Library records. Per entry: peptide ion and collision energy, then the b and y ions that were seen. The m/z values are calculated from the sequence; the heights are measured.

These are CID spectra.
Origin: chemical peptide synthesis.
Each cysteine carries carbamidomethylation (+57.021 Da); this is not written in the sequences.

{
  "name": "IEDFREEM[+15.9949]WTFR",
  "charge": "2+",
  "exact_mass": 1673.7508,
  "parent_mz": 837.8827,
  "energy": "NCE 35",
  "data": [[322.187, 2, "y2"], [423.235, 2, "y3"], [585.772, 2, "y8^2"], [609.314, 2, "y4"], [659.306, 100, "y9^2"], [661.330, 4, "b5"], [677.293, 1, "b10^2"], [716.819, 22, "y10^2"], [750.827, 1, "b11^2"], [756.350, 9, "y5"], [781.341, 1, "y11^2"], [790.373, 4, "b6"], [885.392, 4, "y6"], [919.416, 10, "b7"], [1014.435, 2, "y7"], [1066.451, 2, "b8"], [1252.530, 1, "b9"], [1353.578, 3, "b10"], [1500.646, 4, "b11"]]
}

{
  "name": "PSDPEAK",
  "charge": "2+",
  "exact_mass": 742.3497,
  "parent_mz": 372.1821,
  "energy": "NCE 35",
  "data": [[147.113, 9, "y1"], [185.092, 9, "b2"], [218.150, 69, "y2"], [222.626, 2, "y4^2"], [300.119, 84, "b3"], [323.656, 2, "y6^2"], [347.193, 3, "y3"], [397.172, 2, "b4"], [444.245, 100, "y4"], [526.214, 68, "b5"], [559.272, 25, "y5"], [597.251, 8, "b6"], [646.304, 40, "y6"]]
}

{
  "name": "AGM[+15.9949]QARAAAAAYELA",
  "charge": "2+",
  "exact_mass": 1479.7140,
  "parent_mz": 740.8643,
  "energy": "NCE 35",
  "data": [[332.182, 2, "y3"], [458.227, 4, "b10^2"], [493.745, 11, "b11^2"], [495.245, 11, "y4"], [503.769, 3, "y10^2"], [539.288, 2, "y11^2"], [566.282, 7, "y5"], [575.277, 9, "b12^2"], [603.317, 2, "y12^2"], [631.298, 9, "b6"], [637.319, 5, "y6"], [639.798, 76, "b13^2"], [676.835, 3, "y13^2"], [696.340, 100, "b14^2"], [702.335, 6, "b7"], [705.346, 6, "y14^2"], [708.356, 16, "y7"], [773.372, 7, "b8"], [779.393, 1, "y8"], [844.409, 12, "b9"], [850.430, 2, "y9"], [915.447, 23, "b10"], [986.484, 30, "b11"], [1006.532, 1, "y10"], [1149.547, 11, "b12"], [1278.590, 3, "b13"]]
}

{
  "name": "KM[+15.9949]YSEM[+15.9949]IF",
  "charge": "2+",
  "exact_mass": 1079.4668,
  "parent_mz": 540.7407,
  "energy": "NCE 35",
  "data": [[166.086, 22, "y1"], [276.138, 2, "b2"], [279.170, 21, "y2"], [401.659, 28, "b6^2"], [426.206, 19, "y3"], [439.201, 7, "b3"], [458.201, 76, "b7^2"], [526.233, 4, "b4"], [555.248, 1, "y4"], [642.280, 4, "y5"], [655.276, 9, "b5"], [802.311, 67, "b6"], [805.344, 4, "y6"], [915.395, 100, "b7"]]
}

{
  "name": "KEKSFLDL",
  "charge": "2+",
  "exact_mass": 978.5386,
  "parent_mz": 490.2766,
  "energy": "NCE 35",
  "data": [[247.129, 33, "y2"], [258.145, 4, "b2"], [360.213, 4, "y3"], [367.216, 9, "b6^2"], [386.240, 7, "b3"], [424.729, 100, "b7^2"], [473.272, 20, "b4"], [594.313, 4, "y5"], [620.340, 9, "b5"], [722.408, 16, "y6"], [733.424, 53, "b6"], [848.451, 13, "b7"], [851.451, 38, "y7"]]
}

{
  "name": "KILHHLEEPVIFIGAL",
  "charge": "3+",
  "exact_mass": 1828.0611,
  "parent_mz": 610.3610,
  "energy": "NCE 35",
  "data": [[203.139, 1, "y2"], [242.186, 1, "b2"], [260.160, 3, "y3"], [373.245, 5, "y4"], [520.313, 5, "y5"], [598.843, 3, "b10^2"], [655.385, 8, "b11^2"], [728.919, 17, "b12^2"], [785.461, 52, "b13^2"], [813.972, 60, "b14^2"], [849.490, 100, "b15^2"], [850.990, 20, "y15^2"], [871.515, 2, "b7"]]
}

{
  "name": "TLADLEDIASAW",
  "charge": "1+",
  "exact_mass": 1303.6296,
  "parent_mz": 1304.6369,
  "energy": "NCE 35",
  "data": [[643.330, 5, "b6"], [758.357, 18, "b7"], [791.357, 4, "y7"], [871.441, 34, "b8"], [942.478, 43, "b9"], [1029.510, 21, "b10"], [1100.547, 100, "b11"], [1203.589, 2, "y11"]]
}

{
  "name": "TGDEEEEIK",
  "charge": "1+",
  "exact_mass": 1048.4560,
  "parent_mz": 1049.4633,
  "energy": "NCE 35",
  "data": [[389.239, 12, "y3"], [403.146, 11, "b4"], [518.282, 35, "y4"], [532.189, 24, "b5"], [647.325, 34, "y5"], [661.231, 12, "b6"], [776.367, 85, "y6"], [790.274, 100, "b7"], [891.394, 22, "y7"], [903.358, 91, "b8"], [948.416, 7, "y8"]]
}

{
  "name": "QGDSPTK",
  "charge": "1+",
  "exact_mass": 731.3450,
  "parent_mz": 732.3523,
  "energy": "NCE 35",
  "data": [[248.160, 5, "y2"], [345.213, 29, "y3"], [388.146, 4, "b4"], [432.245, 100, "y4"], [485.199, 1, "b5"], [547.272, 10, "y5"], [586.247, 34, "b6"], [604.294, 17, "y6"]]
}

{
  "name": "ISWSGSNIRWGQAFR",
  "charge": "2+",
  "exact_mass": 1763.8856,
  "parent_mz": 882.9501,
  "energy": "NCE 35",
  "data": [[322.187, 9, "y2"], [393.224, 9, "y3"], [460.746, 9, "y7^2"], [517.288, 9, "y8^2"], [521.283, 13, "y4"], [574.310, 13, "y9^2"], [578.305, 57, "y5"], [617.826, 13, "y10^2"], [618.288, 4, "b6"], [622.812, 13, "b11^2"], [646.336, 22, "y11^2"], [686.841, 4, "b12^2"], [689.852, 17, "y12^2"], [722.360, 9, "b13^2"], [732.331, 9, "b7"], [764.384, 100, "y6"], [782.892, 39, "y13^2"], [795.894, 13, "b14^2"], [826.408, 22, "y14^2"], [845.415, 22, "b8"], [1001.516, 43, "b9"], [1033.569, 9, "y8"], [1147.612, 4, "y9"], [1187.596, 17, "b10"], [1244.617, 9, "b11"], [1372.676, 13, "b12"], [1378.698, 4, "y12"], [1443.713, 17, "b13"], [1564.777, 9, "y13"], [1590.781, 48, "b14"]]
}

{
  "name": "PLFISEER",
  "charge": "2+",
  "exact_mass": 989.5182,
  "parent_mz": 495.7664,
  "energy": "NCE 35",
  "data": [[175.119, 4, "y1"], [211.144, 32, "b2"], [260.622, 4, "y4^2"], [304.162, 18, "y2"], [358.213, 23, "b3"], [390.698, 1, "y6^2"], [433.204, 7, "y3"], [447.240, 3, "y7^2"], [471.297, 15, "b4"], [520.236, 36, "y4"], [558.329, 5, "b5"], [633.320, 34, "y5"], [687.371, 9, "b6"], [780.389, 100, "y6"], [816.414, 2, "b7"], [893.473, 9, "y7"]]
}

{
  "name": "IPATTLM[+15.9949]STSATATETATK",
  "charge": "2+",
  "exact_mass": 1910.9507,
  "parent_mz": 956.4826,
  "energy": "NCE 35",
  "data": [[282.181, 1, "b3"], [319.198, 4, "y3"], [383.229, 5, "b4"], [420.245, 17, "y4"], [484.277, 16, "b5"], [549.288, 14, "y5"], [597.361, 13, "b6"], [650.336, 27, "y6"], [658.306, 2, "y13^2"], [714.848, 3, "y14^2"], [721.373, 28, "y7"], [744.396, 17, "b7"], [765.372, 2, "y15^2"], [815.896, 5, "y16^2"], [822.420, 46, "y8"], [831.428, 7, "b8"], [851.414, 5, "y17^2"], [893.457, 39, "y9"], [899.941, 100, "y18^2"], [932.476, 7, "b9"], [980.490, 52, "y10"], [1019.508, 4, "b10"], [1081.537, 45, "y11"], [1090.545, 12, "b11"], [1168.569, 93, "y12"], [1191.593, 4, "b12"], [1262.630, 10, "b13"], [1315.605, 71, "y13"], [1363.677, 2, "b14"], [1428.689, 36, "y14"], [1492.720, 6, "b15"], [1529.736, 28, "y15"], [1593.768, 2, "b16"], [1630.784, 15, "y16"], [1664.805, 3, "b17"], [1701.821, 13, "y17"]]
}